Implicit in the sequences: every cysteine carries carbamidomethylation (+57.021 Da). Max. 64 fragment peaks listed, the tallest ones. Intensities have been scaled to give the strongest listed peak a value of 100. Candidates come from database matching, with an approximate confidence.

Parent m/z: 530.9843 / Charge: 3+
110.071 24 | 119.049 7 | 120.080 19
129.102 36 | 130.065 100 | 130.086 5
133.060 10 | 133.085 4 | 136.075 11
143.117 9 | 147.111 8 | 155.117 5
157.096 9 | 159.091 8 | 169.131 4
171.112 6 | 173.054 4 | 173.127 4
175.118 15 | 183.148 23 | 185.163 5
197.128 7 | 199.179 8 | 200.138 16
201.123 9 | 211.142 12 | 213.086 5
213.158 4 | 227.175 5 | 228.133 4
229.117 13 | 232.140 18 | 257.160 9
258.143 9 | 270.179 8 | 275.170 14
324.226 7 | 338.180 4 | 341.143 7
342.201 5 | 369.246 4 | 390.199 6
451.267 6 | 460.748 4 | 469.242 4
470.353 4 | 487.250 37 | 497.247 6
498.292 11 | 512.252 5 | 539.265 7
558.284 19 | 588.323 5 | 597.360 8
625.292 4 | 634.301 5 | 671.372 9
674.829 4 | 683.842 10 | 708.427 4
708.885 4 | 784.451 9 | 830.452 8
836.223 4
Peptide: VGLVEVPILIAPDQK
ID confidence: secure
Chemical formula: C74H127N17O21; Theoretical neutral mass: 1589.9392 Da; Bonds covered: 12 of 14; Protein's organism: Nitrospira moscoviensis; Observed mass: 1589.931 Da; Residues the ladder does not order: V1-G2, P7-I8
Annotated peaks:
110.071 24 ? | 119.049 7 ? | 120.080 19 ?
129.102 36 a2 | 130.065 100 ? | 130.086 5 y1-NH3
133.060 10 ? | 133.085 4 ? | 136.075 11 ?
143.117 9 ? | 147.111 8 y1 | 155.117 5 ?
157.096 9 b2 | 159.091 8 ? | 169.131 4 ?
171.112 6 ? | 173.054 4 ? | 173.127 4 ?
175.118 15 ? | 183.148 23 ? | 185.163 5 ?
197.128 7 ? | 199.179 8 ? | 200.138 16 ?
201.123 9 ? | 211.142 12 ? | 213.086 5 ?
213.158 4 ? | 227.175 5 ? | 228.133 4 ?
229.117 13 ? | 232.140 18 ? | 257.160 9 y2-H2O
258.143 9 y2-NH3 | 270.179 8 b3 | 275.170 14 y2
324.226 7 internal-PIL | 338.180 4 ? | 341.143 7 internal-PDQ
342.201 5 internal-LVE | 369.246 4 b4 | 390.199 6 y3
451.267 6 ? | 460.748 4 ? | 469.242 4 y4-H2O
470.353 4 ? | 487.250 37 y4 | 497.247 6 ?
498.292 11 b5 | 512.252 5 ? | 539.265 7 ?
558.284 19 y5 | 588.323 5 ? | 597.360 8 b6
625.292 4 ? | 634.301 5 ? | 671.372 9 y6
674.829 4 ? | 683.842 10 ? | 708.427 4 ?
708.885 4 ? | 784.451 9 y7 | 830.452 8 ?
836.223 4 ?

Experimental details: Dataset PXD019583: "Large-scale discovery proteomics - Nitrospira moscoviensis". The sample comes from Nitrospira moscoviensis. Sample conditions: run type: fraction series; strain: M-1; genome: NZ_CP011801.1; material: cells; medium: NOB mineral salts medium with nitrite; setting: membrane bioreactor, steady state; extract: soluble protein fraction, high pH reversed-phase fractionated; fraction: high pH fraction 6. Cleavage enzyme: trypsin. Recorded on Q Exactive.